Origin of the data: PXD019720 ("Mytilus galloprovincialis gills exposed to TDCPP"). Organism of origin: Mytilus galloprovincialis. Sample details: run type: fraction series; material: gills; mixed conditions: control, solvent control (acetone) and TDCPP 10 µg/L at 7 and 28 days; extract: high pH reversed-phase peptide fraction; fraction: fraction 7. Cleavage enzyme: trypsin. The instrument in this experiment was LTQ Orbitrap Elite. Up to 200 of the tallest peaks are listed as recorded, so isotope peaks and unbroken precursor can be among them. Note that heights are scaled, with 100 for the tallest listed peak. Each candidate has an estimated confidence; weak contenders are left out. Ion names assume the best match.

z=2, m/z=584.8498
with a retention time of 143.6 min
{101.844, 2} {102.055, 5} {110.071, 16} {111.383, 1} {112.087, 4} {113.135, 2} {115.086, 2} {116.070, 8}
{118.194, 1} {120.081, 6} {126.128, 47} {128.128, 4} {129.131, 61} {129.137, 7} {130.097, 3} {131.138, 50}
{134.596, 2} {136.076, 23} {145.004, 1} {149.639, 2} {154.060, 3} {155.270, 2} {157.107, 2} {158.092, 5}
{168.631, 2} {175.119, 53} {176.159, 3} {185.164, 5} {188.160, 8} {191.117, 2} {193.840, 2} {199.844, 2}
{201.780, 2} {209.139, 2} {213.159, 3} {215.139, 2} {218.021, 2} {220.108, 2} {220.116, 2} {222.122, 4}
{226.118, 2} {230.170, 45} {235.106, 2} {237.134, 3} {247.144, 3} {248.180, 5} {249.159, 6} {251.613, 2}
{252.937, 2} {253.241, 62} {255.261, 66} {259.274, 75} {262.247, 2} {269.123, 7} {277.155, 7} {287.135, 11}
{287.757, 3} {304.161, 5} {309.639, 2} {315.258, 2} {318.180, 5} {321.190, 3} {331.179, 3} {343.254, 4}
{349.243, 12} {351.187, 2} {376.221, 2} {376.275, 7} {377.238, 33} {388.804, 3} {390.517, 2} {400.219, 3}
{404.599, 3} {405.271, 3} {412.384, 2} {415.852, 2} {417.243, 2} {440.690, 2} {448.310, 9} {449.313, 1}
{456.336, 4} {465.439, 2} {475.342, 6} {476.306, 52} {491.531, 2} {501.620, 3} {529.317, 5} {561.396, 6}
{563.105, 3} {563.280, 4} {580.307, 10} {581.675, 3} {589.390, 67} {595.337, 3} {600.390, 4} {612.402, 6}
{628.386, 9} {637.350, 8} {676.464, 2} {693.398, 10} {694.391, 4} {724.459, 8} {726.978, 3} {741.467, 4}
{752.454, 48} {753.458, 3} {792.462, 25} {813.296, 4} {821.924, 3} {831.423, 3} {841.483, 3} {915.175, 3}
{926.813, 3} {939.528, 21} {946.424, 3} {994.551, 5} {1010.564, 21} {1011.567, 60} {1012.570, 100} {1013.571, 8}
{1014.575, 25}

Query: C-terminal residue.
R, that is, arginine.

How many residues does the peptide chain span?
Number of residues: 7.

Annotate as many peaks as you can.
y1 +R = 175.119, y2 +E = 304.161, y3 +I = 417.243, y4 +Y = 580.307, y5 +I = 693.398, y6 +V = 792.462, b1 +[+229.1629]-F = 377.238, b2 +V = 476.306, b3 +I = 589.390, b4 +Y = 752.454, y1-H2O = 157.107, y1-NH3 = 158.092, y2-NH3 = 287.135, y3-NH3 = 400.219, y4-NH3 = 563.280, a1 = 349.243, a2 = 448.310, a3 = 561.396, a4 = 724.459, VIY internal = 376.221, immonium E = 102.055, immonium R-NH3 = 112.087, immonium F = 120.081, immonium Y = 136.076, tag ion = 230.170, reporter ion = 126.128, reporter ion = 128.128, reporter ion = 129.131, reporter ion = 129.137, reporter ion = 131.138, a2 isotope = 449.313, b4 isotope = 753.458

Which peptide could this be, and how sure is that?
[+229.1629]-FVIYIER
Match probability: 99%

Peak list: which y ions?
y1, y2, y3, y4, y5 and y6.

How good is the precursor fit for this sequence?
Calculation gives m/z 584.8500, hence an error of -0.4 ppm.

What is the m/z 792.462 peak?
The peak at m/z 792.462 is assigned to y6, which represents the last 6 residues (VIYIER), charge 1+.